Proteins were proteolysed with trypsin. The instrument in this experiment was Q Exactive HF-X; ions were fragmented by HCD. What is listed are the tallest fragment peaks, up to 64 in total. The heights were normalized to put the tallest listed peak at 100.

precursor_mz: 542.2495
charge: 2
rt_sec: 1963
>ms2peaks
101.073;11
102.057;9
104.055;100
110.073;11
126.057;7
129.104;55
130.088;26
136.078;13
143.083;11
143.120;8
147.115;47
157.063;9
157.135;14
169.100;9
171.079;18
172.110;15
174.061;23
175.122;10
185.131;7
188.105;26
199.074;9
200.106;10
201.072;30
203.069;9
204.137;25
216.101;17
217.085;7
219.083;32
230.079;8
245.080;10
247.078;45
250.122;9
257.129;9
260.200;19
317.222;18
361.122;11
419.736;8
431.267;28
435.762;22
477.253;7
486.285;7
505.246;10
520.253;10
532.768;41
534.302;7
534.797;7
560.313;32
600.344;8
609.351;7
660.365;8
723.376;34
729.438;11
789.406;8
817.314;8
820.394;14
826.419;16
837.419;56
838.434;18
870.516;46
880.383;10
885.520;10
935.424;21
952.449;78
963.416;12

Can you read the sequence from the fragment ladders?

Precursor: m/z 542.2495; charge: 2+; neutral mass: 1082.484 Da.

y ladder as read from the C-terminus, with water plus a proton (19.018) as the base:
y1 147.115: +128.097 = K
y2 260.200: +113.085 = L/I
y3 317.222: +57.022 = G
y4 431.267: +114.045 = N
y5 560.313: +129.046 = E
y6 723.376: +163.063 = Y
y7 837.419: +114.043 = N
y8 952.449: +115.030 = D
Whole peptide (MH+) minus the last y ion: 131.04 = M

b ladder from the N-terminus, baseline proton = 1.007:
b2 247.078: +246.071 = a gap (could be D + M, in either order)
b3 361.122: +114.044 = N

Peptide matched to the spectrum: MDNYENGLK, computed mass 1082.470 Da. The steps do not tell L from I, so the letters chosen there are not shown by the ladders.

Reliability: near certain
Peak identities:
147.115  y1 +K
260.200  y2 +L
317.222  y3 +G
431.267  y4 +N
560.313  y5 +E
723.376  y6 +Y
837.419  y7 +N
952.449  y8 +D
247.078  b2 +MD
361.122  b3 +N
129.104  y1-H2O
130.088  y1-NH3
820.394  y7-NH3
935.424  y8-NH3
219.083  a2
230.079  int. DN
102.057  immonium E
104.055  immonium M
136.078  immonium Y